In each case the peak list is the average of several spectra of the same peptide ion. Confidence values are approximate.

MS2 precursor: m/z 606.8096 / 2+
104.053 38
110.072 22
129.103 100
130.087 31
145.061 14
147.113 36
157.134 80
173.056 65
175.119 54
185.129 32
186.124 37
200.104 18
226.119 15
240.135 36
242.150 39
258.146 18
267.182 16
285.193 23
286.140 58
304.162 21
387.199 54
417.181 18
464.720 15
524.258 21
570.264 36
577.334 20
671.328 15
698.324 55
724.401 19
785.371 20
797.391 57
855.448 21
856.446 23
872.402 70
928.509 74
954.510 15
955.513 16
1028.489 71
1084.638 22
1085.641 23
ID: AIGVSNFHPDR (firm)
Formula: C53H81N17O16
Intensity explained: 34%
Bonds covered: 8 of 10
Matched peaks:
Imm-H	110.07
a2	157.13
y1	175.12
b2	185.13
b3	242.15
y3	387.20
y4	524.26
y5	671.33
y6	785.37
y7	872.40
y9	1028.49

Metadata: Organism: Escherichia coli. Method used for fragmentation: HCD.